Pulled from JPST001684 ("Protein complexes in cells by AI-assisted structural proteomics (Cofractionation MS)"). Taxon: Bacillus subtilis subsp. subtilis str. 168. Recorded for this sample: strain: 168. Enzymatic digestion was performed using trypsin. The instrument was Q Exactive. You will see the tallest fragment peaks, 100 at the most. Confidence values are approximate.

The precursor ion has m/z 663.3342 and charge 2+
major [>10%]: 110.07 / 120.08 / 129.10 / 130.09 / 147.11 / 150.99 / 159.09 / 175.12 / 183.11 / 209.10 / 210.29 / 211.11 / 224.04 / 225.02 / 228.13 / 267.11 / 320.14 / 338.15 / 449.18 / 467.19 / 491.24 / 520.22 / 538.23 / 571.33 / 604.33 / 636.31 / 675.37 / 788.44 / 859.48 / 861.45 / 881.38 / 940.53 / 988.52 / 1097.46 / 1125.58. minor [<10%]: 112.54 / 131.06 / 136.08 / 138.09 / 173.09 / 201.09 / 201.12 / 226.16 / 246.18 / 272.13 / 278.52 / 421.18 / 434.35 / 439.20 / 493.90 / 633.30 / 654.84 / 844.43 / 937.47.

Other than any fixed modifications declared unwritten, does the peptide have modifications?
No modification to report.

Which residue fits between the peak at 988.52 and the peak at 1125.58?
The peaks are 137.06 apart, matching histidine (H) with residue mass 137.06.

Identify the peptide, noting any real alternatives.
EAHEALAIAMNR [secure, 99%]

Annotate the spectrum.
175.12 y(1), 491.24 y(4), 604.33 y(5), 675.37 y(6), 788.44 y(7), 859.48 y(8), 988.52 y(9), 1125.58 y(10), 201.09 b(2), 338.15 b(3), 467.19 b(4), 538.23 b(5), 272.13 y(2)-NH3, 320.14 b(3)-H2O, 449.18 b(4)-H2O, 520.22 b(5)-H2O, 633.30 b(6)-H2O, 173.09 a(2), 209.10 int(AH), 267.11 int(HE), 110.07 H immonium

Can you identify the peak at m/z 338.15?
At m/z 338.15 the ion is b(3), which denotes the first 3 residues (EAH), charge 1+.

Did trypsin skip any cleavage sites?
There are none.

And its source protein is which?
Glutamate synthase [NADPH] large chain (gltA, P39812), residues 877 to 888.

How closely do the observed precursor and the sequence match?
By calculation the m/z is 663.3352, which means an error of -1.4 ppm.